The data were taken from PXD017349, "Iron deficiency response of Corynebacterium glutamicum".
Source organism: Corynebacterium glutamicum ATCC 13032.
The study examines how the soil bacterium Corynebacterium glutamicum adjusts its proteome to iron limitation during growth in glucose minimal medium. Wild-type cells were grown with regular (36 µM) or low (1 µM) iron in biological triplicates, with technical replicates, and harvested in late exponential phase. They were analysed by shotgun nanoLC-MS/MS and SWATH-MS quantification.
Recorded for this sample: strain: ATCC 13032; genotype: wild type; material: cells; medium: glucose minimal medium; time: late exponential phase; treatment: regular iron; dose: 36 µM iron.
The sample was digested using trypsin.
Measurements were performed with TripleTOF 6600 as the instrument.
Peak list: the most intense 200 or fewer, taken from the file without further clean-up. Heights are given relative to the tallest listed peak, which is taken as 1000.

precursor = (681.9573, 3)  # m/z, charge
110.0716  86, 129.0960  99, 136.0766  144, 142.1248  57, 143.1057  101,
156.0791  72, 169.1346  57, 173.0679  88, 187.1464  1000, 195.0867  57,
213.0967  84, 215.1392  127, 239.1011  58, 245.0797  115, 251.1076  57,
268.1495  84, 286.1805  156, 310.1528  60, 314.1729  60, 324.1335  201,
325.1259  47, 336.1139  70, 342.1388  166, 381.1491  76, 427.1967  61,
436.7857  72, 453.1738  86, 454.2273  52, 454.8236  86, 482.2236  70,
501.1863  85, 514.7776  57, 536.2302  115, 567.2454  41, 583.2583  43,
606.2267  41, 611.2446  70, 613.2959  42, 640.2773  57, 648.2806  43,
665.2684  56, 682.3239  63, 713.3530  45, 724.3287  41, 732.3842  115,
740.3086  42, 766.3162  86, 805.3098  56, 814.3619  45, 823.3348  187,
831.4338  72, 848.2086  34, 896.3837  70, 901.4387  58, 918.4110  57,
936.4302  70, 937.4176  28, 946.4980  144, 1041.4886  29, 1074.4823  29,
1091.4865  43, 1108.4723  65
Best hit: TIAAGDEDYGDLGTEGHEGH (prob. 99%)
Mods: none
Chemical formula: C84H122N24O36
Matched intensity: 54%
Backbone bonds with an ion: 12 of 19
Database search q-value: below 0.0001
Protein: Uncharacterized BCR (Cgl1673, Q8NPY8)
Protein's organism: Corynebacterium glutamicum
Peak identities:
* 187.1464 = a2
* 324.1335 = y3-H2O
* 823.3348 = y8
* 342.1388 = y3
* 286.1805 = b3
* 136.0766 = Imm-Y
* 215.1392 = b2
* 245.0797 = internal DE
* 536.2302 = y5
* 453.1738 = internal EGHE
* 110.0716 = Imm-H
* 766.3162 = y7
* 213.0967 = y2
* 156.0791 = y1
* 936.4302 = y9
* 1108.4723 = y11
* 195.0867 = y2-H2O
* 918.4110 = y9-H2O
* 665.2684 = y6
* 805.3098 = y8-H2O
* 648.2806 = y19^3